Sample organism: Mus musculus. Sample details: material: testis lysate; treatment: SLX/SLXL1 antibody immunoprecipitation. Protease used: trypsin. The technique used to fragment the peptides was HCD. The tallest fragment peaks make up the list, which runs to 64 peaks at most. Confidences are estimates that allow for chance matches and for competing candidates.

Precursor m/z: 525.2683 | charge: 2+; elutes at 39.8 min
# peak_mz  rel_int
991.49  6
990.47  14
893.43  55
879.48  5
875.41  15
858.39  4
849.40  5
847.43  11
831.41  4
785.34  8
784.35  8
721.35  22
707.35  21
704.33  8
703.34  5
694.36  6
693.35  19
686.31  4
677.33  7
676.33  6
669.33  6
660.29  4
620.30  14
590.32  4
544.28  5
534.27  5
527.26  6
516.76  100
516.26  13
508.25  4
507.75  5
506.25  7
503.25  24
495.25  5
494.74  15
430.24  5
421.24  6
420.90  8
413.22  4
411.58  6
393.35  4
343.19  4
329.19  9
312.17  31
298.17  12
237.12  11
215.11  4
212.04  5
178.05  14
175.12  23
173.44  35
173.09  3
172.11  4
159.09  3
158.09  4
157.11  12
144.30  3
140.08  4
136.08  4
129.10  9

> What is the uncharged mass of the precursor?
(m/z − 1.00728) × 2 = 1048.522 Da.

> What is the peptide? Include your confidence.
RWYNTPGR (99%)

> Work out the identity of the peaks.
prec-NH3++ at 516.76, y7+ at 893.43, y3-NH3+ at 312.17, y1+ at 175.12, b5+ at 721.35, y6+ at 707.35, a5+ at 693.35, b7+ at 875.41, b4+ at 620.30, prec-H2O++ at 516.26, y1-H2O+ at 157.11, a7+ at 847.43, y3+ at 329.19, b5-NH3+ at 704.33, b3+ at 506.25, y5-NH3+ at 527.26, y5+ at 544.28, b5-H2O+ at 703.34, y4+ at 430.24, y1-NH3+ at 158.09, b7-NH3+ at 858.39, b2+ at 343.19, immonium Y at 136.08, y4-NH3+ at 413.22, y2-NH3+ at 215.11, immonium W at 159.09

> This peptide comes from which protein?
Predicted gene, 56924 (Gm56924, A0A8V5KY98), residues 80 to 87.

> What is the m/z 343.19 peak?
The identity of the m/z 343.19 peak is b2+: the first 2 residues (RW), charge 1+.